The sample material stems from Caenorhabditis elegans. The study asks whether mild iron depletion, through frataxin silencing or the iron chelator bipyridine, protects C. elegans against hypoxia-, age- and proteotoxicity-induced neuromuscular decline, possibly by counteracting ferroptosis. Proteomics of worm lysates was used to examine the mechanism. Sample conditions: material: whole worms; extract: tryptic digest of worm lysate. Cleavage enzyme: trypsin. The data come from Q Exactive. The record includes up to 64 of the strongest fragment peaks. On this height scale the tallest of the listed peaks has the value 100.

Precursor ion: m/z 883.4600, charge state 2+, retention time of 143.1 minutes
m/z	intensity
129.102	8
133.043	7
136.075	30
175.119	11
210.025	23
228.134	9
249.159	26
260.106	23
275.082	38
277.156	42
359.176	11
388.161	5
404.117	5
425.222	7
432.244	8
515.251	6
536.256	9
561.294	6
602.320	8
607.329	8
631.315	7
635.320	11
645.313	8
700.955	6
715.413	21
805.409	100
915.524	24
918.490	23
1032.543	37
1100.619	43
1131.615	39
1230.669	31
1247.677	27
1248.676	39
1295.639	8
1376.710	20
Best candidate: YLMQVVNIPFEEGVK
Estimated confidence: 99%
Lower-ranked matches: none in contention
Mods: none | Formula: C82H128N18O23S | Calculated monoisotopic mass: 1764.9120 Da | Precursor mass error: -3.7 ppm | Share of listed intensity explained: 57% | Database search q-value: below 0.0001 | Organism: Caenorhabditis elegans
Annotated peaks:
y1-H2O+	129.102
immonium Y	136.075
internal QV	228.134
a2+	249.159
internal MQ	260.106
b2+	277.156
internal MQV	359.176
y4+	432.244
b4+	536.256
y5+	561.294
y11-NH3++	607.329
b5+	635.320
y7+	805.409
y8+	918.490
y9+	1032.543
y10+	1131.615
y11+	1230.669